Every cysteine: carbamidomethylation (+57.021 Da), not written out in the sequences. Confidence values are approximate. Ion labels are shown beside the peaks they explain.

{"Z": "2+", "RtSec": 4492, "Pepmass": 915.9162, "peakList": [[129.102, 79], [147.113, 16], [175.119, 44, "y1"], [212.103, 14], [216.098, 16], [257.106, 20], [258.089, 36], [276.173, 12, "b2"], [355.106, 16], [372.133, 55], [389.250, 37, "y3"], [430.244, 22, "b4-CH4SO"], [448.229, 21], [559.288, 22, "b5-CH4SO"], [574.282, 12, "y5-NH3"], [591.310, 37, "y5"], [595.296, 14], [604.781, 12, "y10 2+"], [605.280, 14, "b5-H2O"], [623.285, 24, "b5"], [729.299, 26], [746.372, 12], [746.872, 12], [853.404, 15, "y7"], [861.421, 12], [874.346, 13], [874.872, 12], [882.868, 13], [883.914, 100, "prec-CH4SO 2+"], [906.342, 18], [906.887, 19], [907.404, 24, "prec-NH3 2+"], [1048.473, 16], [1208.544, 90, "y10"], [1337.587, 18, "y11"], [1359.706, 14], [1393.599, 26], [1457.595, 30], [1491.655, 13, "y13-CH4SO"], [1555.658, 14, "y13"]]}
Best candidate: KFAM(+15.99)EPEEFDSDTLR
Posterior probability: 99%
PTMs: oxidation on M4 | Calculated monoisotopic mass: 1829.8142 Da | Error: +2.0 ppm | Backbone bonds with an ion: 7 of 14 | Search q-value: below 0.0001 | Protein: Protein disulfide-isomerase A4 (PDIA4, P13667) | Location: 485-499 | Species: Homo sapiens | Measured neutral mass: 1829.818 Da

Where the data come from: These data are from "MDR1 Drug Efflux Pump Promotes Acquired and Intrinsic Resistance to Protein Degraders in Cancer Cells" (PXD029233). organism=Homo sapiens. The study asks how cancer cells acquire resistance to PROTAC protein degraders. Total proteomes of degrader-resistant cancer cell lines, such as MZ1-resistant SUM159 cells, were compared with parental cells to identify resistance mechanisms, which pointed to the drug efflux pump MDR1. Sample conditions: strain: SUM159; material: cancer cells; resistance: MZ1-resistant; extract: total proteome. Peptides were produced with trypsin as the protease. Peptides were fragmented with HCD.